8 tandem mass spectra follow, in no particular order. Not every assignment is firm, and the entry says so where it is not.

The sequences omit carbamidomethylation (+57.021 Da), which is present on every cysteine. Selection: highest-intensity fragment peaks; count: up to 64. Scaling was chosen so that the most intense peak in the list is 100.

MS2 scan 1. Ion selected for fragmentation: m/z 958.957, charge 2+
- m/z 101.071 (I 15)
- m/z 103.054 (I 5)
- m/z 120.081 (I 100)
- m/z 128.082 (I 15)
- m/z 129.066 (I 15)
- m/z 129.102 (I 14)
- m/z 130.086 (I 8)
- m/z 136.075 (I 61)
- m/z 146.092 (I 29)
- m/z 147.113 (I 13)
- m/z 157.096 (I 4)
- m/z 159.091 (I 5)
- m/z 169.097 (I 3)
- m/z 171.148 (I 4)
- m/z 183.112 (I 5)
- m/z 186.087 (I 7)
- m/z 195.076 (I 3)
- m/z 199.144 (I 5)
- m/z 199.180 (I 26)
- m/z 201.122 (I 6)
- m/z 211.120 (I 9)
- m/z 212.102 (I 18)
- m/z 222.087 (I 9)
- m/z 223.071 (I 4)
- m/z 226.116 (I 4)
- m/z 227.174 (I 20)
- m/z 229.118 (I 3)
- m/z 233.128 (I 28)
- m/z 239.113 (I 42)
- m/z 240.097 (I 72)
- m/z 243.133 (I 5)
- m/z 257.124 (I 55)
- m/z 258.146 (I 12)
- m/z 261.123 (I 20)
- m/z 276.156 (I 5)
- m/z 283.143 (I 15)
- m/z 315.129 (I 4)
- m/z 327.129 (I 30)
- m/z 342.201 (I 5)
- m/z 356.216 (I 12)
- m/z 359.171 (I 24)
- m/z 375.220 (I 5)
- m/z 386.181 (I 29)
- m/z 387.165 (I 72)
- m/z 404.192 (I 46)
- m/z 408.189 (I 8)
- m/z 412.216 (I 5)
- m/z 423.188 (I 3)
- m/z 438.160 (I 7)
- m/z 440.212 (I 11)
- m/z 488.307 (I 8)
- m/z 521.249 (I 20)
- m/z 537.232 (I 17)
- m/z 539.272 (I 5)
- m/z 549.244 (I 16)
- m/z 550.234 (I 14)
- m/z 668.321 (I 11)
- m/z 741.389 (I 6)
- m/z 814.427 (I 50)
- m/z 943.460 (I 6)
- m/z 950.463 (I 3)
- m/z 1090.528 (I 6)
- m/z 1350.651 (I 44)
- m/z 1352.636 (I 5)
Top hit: QQFYPYFEPNDLVEK
Conf.: 0.99
Chemical formula: C91H125N19O27
Annotated peaks: 101.071 -> a1; 120.081 -> immonium F; 129.102 -> y1-H2O; 130.086 -> y1-NH3; 136.075 -> immonium Y; 147.113 -> y1; 201.122 -> int. DL-CO; 212.102 -> int. PN; 229.118 -> int. DL; 233.128 -> int. YP-CO; 239.113 -> b2-H2O; 240.097 -> b2-NH3; 257.124 -> b2; 258.146 -> y2-H2O; 261.123 -> int. YP; 276.156 -> y2; 327.129 -> int. PND; 342.201 -> int. LVE; 375.220 -> y3; 386.181 -> b3-H2O; 387.165 -> b3-NH3; 404.192 -> b3; 408.189 -> int. FYP; 440.212 -> int. PNDL; 488.307 -> y4; 537.232 -> int. PYFE; 549.244 -> b4-H2O; 550.234 -> b4-NH3; 668.321 -> int. PNDLVE; 814.427 -> y7; 943.460 -> y8; 1090.528 -> y9; 1350.651 -> y11

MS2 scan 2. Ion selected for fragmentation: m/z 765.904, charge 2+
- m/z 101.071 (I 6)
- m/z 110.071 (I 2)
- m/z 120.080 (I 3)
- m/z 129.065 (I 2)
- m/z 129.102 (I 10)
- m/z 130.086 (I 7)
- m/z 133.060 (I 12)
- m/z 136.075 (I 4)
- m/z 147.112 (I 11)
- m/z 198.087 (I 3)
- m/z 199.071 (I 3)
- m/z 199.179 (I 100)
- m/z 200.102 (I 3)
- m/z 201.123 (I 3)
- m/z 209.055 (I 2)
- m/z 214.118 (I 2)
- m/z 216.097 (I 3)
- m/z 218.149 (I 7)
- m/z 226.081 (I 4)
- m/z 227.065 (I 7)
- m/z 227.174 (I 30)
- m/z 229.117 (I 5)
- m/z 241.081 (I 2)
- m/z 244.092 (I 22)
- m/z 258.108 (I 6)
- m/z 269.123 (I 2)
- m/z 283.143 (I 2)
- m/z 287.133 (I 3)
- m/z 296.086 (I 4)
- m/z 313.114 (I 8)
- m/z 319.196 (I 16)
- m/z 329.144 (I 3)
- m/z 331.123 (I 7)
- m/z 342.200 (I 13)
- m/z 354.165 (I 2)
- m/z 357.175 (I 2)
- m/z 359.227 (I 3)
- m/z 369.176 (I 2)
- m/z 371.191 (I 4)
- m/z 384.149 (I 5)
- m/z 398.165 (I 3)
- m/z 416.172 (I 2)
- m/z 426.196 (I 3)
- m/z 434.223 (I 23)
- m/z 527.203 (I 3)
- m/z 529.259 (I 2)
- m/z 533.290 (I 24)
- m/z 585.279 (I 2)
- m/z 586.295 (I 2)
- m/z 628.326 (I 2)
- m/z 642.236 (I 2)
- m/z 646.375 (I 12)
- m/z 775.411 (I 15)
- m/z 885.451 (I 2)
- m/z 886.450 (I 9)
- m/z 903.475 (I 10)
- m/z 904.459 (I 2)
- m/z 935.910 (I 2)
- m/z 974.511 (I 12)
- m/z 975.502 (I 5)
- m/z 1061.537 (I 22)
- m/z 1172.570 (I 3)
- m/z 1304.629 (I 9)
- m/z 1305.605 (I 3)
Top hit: LIDQSAQEIVDTAK
Conf.: 0.99
Chemical formula: C65H111N17O25
Annotated peaks: 101.071 -> immonium Q; 129.102 -> y1-H2O; 130.086 -> y1-NH3; 147.112 -> y1; 198.087 -> int. QS-H2O; 199.179 -> a2; 200.102 -> int. AQ; 201.123 -> y2-NH3; 216.097 -> int. QS; 218.149 -> y2; 227.174 -> b2; 229.117 -> int. ID; 244.092 -> int. DQ; 258.108 -> int. QE; 269.123 -> int. QSA-H2O; 287.133 -> int. QSA; 313.114 -> int. DQS-H2O; 319.196 -> y3; 329.144 -> int. AQE; 331.123 -> int. DQS; 342.200 -> b3; 357.175 -> int. IDQ; 371.191 -> int. QEI; 434.223 -> y4; 533.290 -> y5; 586.295 -> y11-H2O²⁺; 628.326 -> b6; 646.375 -> y6; 775.411 -> y7; 886.450 -> y8-NH3; 903.475 -> y8; 974.511 -> y9; 1061.537 -> y10; 1172.570 -> y11-NH3; 1304.629 -> y12

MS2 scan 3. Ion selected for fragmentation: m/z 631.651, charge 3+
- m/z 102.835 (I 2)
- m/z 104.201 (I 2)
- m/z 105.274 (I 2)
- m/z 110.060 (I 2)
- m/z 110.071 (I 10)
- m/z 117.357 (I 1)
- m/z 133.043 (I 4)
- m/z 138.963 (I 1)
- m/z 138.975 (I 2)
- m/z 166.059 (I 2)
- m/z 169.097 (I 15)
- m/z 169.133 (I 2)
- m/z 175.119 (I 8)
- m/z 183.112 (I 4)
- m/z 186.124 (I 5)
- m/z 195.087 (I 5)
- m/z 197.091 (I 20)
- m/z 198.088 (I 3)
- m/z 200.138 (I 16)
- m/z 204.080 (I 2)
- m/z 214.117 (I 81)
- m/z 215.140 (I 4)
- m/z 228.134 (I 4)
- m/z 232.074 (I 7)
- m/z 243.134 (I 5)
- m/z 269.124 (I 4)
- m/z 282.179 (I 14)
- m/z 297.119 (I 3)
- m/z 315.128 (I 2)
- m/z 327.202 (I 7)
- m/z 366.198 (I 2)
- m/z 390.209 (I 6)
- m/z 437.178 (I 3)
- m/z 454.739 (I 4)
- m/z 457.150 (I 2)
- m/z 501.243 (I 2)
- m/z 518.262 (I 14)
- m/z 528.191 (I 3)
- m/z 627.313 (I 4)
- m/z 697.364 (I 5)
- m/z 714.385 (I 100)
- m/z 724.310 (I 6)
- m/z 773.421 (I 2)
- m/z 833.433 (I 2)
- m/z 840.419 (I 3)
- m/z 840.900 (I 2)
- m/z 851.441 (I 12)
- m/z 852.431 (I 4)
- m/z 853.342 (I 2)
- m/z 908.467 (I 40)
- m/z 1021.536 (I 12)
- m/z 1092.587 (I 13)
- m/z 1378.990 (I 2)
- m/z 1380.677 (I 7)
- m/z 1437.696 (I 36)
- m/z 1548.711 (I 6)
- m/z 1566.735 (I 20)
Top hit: VNIEGGACALGHPVGASGAR
Conf.: 0.99
Chemical formula: C78H129N27O26S
Annotated peaks: 110.071 -> immonium H; 133.043 -> immonium C(cam); 175.119 -> y1; 186.124 -> a2; 195.087 -> int. GH; 197.091 -> b2-NH3; 200.138 -> int. NI-CO; 204.080 -> int. AC-CO; 214.117 -> b2; 215.140 -> int. IE-CO; 228.134 -> int. NI; 232.074 -> int. AC; 243.134 -> int. IE; 315.128 -> int. EGGA; 327.202 -> b3; 390.209 -> y4; 454.739 -> y10²⁺; 501.243 -> y6-NH3; 518.262 -> y6; 697.364 -> y8-NH3; 714.385 -> y8; 833.433 -> y9-H2O; 840.419 -> y18²⁺; 851.441 -> y9; 908.467 -> y10; 1021.536 -> y11; 1092.587 -> y12; 1380.677 -> y15; 1437.696 -> y16; 1548.711 -> y17-H2O; 1566.735 -> y17

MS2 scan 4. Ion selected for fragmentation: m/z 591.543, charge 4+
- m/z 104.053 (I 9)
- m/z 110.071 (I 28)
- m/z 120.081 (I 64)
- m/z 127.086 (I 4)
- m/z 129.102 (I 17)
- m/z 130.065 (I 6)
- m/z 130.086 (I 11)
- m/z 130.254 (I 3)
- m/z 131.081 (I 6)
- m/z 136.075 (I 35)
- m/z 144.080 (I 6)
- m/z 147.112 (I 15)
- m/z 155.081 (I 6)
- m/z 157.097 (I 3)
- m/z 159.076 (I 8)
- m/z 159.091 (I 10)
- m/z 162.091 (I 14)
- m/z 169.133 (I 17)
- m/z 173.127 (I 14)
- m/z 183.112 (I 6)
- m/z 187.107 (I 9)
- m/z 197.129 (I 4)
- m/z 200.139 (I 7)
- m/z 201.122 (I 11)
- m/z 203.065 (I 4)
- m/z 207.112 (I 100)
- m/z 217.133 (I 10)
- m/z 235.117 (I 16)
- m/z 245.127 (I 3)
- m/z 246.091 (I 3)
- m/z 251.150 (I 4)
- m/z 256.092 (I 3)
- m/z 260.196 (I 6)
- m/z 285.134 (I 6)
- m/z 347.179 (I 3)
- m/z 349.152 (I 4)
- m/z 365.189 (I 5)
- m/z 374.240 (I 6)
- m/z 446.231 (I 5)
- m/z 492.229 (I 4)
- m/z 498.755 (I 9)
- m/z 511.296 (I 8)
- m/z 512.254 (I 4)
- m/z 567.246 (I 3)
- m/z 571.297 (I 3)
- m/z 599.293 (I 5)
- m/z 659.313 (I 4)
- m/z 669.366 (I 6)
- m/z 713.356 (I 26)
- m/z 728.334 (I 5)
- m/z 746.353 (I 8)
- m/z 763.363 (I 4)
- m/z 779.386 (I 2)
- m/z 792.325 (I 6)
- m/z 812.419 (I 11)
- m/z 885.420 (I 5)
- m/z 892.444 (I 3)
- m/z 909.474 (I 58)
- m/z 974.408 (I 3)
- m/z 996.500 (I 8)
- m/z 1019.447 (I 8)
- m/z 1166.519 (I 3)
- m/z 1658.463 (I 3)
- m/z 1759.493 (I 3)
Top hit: SAFAM[+15.9949]TDKKVASSNALNIYCR
Conf.: 0.50
Annotated peaks: 104.053 -> immonium M; 120.081 -> immonium F; 131.081 -> a2; 136.075 -> immonium Y; 159.076 -> b2; 512.254 -> y8²⁺; 599.293 -> y10²⁺; 763.363 -> b15²⁺; 812.419 -> y14²⁺; 892.444 -> y7-NH3; 909.474 -> y7; 996.500 -> b9

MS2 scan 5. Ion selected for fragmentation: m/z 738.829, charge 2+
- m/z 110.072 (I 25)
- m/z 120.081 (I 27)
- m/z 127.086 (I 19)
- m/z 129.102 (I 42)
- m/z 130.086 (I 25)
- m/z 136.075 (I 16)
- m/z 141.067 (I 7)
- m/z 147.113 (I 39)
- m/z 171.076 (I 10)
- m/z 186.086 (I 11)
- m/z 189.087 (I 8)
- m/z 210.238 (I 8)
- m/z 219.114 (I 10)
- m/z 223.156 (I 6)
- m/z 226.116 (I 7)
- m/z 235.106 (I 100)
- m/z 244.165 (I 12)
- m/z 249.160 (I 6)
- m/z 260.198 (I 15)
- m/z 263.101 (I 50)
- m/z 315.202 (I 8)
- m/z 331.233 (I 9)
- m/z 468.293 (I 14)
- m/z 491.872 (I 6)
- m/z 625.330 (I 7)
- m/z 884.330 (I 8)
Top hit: DFANNM[+15.9949]NADHAIK
Conf.: 0.90
Chemical formula: C61H93N19O22S
Annotated peaks: 110.072 -> immonium H; 120.081 -> immonium F; 129.102 -> y1-H2O; 130.086 -> y1-NH3; 147.113 -> y1; 186.086 -> int. AN; 219.114 -> int. FA; 235.106 -> a2; 260.198 -> y2; 263.101 -> b2; 331.233 -> y3; 468.293 -> y4

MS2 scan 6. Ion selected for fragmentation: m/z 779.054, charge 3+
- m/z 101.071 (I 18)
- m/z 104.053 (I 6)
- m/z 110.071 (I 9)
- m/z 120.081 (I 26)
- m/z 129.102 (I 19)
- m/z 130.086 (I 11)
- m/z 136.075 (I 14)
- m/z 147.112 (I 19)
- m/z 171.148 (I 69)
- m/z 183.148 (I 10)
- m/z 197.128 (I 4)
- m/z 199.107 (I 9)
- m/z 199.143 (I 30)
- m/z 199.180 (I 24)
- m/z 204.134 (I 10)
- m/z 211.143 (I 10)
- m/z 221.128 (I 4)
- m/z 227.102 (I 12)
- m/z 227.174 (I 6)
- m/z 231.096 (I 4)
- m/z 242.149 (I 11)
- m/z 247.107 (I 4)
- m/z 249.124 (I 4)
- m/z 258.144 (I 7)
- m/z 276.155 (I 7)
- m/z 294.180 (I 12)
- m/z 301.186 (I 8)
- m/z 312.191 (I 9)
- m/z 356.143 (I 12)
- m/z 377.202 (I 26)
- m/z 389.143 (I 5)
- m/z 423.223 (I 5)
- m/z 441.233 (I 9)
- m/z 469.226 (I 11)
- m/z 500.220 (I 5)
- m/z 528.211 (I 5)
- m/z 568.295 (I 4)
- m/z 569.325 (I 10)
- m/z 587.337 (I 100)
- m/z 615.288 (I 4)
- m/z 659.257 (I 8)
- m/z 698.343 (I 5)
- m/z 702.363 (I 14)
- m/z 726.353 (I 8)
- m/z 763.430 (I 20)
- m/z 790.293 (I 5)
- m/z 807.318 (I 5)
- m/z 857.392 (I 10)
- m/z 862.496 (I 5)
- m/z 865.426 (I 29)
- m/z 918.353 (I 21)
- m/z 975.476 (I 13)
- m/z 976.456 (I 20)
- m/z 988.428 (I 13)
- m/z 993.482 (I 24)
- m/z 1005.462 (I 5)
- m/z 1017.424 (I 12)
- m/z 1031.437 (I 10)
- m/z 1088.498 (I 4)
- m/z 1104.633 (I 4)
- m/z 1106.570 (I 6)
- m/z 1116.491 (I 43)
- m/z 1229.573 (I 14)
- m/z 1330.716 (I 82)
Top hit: VVFENHMMQLIQYDPLTEK
Conf.: 0.99
Chemical formula: C105H163N25O31S2
Annotated peaks: 101.071 -> immonium Q; 104.053 -> immonium M; 110.071 -> immonium H; 120.081 -> immonium F; 129.102 -> y1-H2O; 130.086 -> y1-NH3; 136.075 -> immonium Y; 147.112 -> y1; 171.148 -> a2; 183.148 -> int. PL-CO; 199.143 -> b2; 199.180 -> int. LI-CO; 211.143 -> int. PL; 227.174 -> int. LI; 231.096 -> int. TE; 242.149 -> int. QL; 258.144 -> y2-H2O; 276.155 -> y2; 294.180 -> int. PLT-H2O; 312.191 -> int. PLT; 377.202 -> y3; 441.233 -> int. PLTE; 569.325 -> y5-H2O; 587.337 -> y5; 615.288 -> b10²⁺; 702.363 -> y6; 726.353 -> b6; 857.392 -> b7; 865.426 -> y7; 975.476 -> y8-H2O; 976.456 -> y8-NH3; 988.428 -> b8; 993.482 -> y8; 1088.498 -> a9; 1106.570 -> y9; 1116.491 -> b9; 1229.573 -> b10

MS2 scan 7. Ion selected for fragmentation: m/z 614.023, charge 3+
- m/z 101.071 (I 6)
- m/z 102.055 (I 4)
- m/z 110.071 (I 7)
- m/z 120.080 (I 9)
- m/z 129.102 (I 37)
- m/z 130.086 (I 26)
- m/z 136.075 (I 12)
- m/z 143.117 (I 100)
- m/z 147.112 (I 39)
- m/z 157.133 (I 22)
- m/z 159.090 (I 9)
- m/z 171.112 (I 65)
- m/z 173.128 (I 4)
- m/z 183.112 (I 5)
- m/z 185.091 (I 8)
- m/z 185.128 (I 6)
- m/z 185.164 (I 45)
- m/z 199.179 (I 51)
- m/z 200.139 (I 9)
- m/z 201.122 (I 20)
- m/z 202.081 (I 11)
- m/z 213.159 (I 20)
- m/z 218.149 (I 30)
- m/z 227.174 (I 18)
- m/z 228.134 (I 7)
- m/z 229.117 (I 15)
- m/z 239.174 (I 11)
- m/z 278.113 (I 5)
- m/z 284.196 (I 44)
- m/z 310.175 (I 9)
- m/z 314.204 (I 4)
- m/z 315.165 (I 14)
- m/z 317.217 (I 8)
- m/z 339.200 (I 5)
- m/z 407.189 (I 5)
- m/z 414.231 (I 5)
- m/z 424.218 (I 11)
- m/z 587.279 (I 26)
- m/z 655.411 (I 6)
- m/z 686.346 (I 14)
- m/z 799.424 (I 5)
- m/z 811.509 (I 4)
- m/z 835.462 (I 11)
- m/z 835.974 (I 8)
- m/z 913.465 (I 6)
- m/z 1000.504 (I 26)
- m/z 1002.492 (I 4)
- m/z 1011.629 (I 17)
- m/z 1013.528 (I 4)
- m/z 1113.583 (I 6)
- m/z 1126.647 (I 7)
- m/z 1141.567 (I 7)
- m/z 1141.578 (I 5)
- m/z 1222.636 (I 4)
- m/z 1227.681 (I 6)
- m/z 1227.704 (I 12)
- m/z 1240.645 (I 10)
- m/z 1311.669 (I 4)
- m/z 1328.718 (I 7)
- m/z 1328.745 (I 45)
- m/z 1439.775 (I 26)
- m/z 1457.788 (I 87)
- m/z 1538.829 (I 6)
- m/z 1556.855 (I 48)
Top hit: GILVETTDTVRPLQVAK
Conf.: 0.99
Chemical formula: C81H142N22O26
Annotated peaks: 101.071 -> immonium Q; 102.055 -> immonium E; 129.102 -> y1-H2O; 130.086 -> y1-NH3; 143.117 -> a2; 147.112 -> y1; 171.112 -> b2; 185.164 -> int. LV-CO; 199.179 -> int. IL-CO; 200.139 -> y2-H2O; 201.122 -> y2-NH3; 213.159 -> int. LV; 218.149 -> y2; 227.174 -> int. IL; 228.134 -> int. QV; 229.117 -> int. VE; 284.196 -> b3; 317.217 -> y3; 339.200 -> int. PLQ; 655.411 -> y6; 811.509 -> y7; 1011.629 -> y9; 1126.647 -> y10; 1227.704 -> y11; 1328.745 -> y12; 1439.775 -> y13-H2O; 1457.788 -> y13; 1556.855 -> y14

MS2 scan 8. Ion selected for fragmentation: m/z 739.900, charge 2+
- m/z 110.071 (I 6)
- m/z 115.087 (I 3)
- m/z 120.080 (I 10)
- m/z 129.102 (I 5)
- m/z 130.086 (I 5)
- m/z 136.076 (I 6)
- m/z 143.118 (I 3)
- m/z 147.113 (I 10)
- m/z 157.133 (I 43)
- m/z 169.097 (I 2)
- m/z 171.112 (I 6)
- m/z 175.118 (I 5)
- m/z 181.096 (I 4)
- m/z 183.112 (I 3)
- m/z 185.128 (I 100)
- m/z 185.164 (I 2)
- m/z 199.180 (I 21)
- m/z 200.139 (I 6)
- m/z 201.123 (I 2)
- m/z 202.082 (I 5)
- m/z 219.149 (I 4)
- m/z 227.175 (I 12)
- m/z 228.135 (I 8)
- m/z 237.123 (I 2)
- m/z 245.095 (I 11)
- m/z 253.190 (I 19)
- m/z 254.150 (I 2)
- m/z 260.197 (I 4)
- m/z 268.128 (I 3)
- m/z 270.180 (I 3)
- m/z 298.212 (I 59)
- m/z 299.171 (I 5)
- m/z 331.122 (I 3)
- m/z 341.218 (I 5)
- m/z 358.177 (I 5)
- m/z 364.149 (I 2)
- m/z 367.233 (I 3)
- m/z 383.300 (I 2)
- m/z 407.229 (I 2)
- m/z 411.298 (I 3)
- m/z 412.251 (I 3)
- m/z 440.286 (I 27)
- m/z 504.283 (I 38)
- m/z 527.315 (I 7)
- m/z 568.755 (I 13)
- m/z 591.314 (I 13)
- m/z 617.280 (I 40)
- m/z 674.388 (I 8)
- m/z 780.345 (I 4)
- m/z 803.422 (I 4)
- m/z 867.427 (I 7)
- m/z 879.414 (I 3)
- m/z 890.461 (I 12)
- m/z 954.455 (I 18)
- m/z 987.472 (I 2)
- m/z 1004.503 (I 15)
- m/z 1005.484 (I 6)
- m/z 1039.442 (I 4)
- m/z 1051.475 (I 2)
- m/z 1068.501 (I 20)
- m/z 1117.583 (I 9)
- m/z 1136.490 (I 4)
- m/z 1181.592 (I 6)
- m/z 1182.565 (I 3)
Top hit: ALLLNSEFSPM[+15.9949]IK
Conf.: 0.99
Chemical formula: C67H111N15O20S
Annotated peaks: 120.080 -> immonium F; 129.102 -> y1-H2O; 130.086 -> y1-NH3; 147.113 -> y1; 157.133 -> a2; 185.128 -> b2; 199.180 -> int. LL-CO; 200.139 -> int. LN-CO; 202.082 -> int. NS; 227.175 -> int. LL; 228.135 -> int. LN; 245.095 -> int. PM[+15.9949]; 260.197 -> y2; 298.212 -> b3; 331.122 -> int. NSE; 341.218 -> int. LLN; 358.177 -> int. PM[+15.9949]I; 364.149 -> int. SEF; 383.300 -> a4; 407.229 -> y3; 411.298 -> b4; 440.286 -> y4-CH4SO; 504.283 -> y4; 527.315 -> y5-CH4SO; 591.314 -> y5; 674.388 -> y6-CH4SO; 803.422 -> y7-CH4SO; 867.427 -> y7; 890.461 -> y8-CH4SO; 954.455 -> y8; 1004.503 -> y9-CH4SO; 1051.475 -> y9-NH3; 1068.501 -> y9; 1117.583 -> y10-CH4SO; 1181.592 -> y10

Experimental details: The digestion used trypsin. Data were collected on Q Exactive. Processing: isotope clusters collapsed and converted to charge 1; other peaks left as measured.